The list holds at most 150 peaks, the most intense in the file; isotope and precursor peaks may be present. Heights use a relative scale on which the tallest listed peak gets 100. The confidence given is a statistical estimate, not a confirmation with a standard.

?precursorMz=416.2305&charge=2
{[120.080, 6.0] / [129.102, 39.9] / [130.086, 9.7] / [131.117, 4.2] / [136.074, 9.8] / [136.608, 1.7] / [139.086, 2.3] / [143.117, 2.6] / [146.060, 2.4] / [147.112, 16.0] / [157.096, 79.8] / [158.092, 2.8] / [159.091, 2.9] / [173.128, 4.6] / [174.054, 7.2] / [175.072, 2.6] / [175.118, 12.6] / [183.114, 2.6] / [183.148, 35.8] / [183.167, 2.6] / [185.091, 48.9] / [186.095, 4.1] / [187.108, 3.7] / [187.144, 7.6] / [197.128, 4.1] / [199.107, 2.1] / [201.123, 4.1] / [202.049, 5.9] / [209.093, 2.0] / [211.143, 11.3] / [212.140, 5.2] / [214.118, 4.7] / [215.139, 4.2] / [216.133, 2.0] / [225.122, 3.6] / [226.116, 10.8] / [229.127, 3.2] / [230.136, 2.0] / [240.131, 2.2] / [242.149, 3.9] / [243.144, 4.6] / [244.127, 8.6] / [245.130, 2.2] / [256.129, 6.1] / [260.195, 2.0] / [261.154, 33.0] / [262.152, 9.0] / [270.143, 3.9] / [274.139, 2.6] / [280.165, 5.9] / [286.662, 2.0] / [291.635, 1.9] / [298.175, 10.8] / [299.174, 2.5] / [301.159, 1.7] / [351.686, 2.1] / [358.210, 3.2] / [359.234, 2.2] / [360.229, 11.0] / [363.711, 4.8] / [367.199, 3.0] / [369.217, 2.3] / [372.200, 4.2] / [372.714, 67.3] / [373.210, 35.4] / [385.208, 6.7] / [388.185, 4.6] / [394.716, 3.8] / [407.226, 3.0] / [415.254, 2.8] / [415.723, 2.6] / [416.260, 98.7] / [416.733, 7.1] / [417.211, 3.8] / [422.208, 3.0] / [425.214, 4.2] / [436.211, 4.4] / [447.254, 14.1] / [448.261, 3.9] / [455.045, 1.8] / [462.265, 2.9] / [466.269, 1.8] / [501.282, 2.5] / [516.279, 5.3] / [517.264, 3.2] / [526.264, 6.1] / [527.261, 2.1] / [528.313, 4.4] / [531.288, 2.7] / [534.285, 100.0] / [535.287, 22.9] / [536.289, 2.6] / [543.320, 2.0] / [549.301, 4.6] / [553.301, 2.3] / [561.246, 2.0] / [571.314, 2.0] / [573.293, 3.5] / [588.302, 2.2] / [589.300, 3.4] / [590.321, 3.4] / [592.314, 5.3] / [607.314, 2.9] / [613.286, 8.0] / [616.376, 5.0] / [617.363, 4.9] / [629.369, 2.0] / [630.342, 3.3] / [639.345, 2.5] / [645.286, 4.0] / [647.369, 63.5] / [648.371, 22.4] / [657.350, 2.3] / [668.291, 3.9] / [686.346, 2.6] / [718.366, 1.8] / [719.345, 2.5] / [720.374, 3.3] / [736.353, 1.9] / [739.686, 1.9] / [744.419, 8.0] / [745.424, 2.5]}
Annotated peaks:
ion	m/z
y1-18	129.102
y1-17	130.086
y1	147.112
a2	157.096
IS-28 internal	173.128
SS internal	175.072
IS-18 internal	183.114
PI-28 internal	183.148
b2	185.091
b2+i	186.095
SV internal	187.108
IS internal	201.123
PI internal	211.143
VN internal	214.118
y2-18	243.144
y2-17	244.127
y2-17+i	245.130
SSV-18 internal	256.129
y2	261.154
SSV internal	274.139
b3-18	280.165
b3	298.175
y7-18(2+)	363.711
b4-18	367.199
y7(2+)	372.714
b4	385.208
precursor-18(2+)	407.226
y4	447.254
y4+i	448.261
y5-18	516.279
y5-17	517.264
y5	534.285
y5+i	535.287
y5+2i	536.289
b6-18	553.301
y6-17	630.342
y6	647.369
y6+i	648.371
y7	744.419
y7+i	745.424
Proposed peptide: SPISSVNK (prob. 99%)
PTMs: none | Chemical formula: C35H62N10O13 | Calculated mass: 830.4498 Da | Mass error: -4.0 ppm | Share of listed intensity explained: 61% | Backbone bonds with an ion: 6 of 7 | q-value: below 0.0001 | Protein: Smr domain-containing protein (nonu-1, Q19803) | Protein positions: 179-186 | Measured neutral mass: 830.446 Da

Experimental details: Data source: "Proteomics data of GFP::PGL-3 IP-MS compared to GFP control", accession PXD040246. Taxon: Caenorhabditis elegans. Sample details: material: embryos; treatment: heat stress (26 °C); extract: GFP-Trap immunoprecipitation. The peptides come from proteins digested with trypsin. The instrument was Orbitrap Exploris 480, and the fragmentation method was HCD.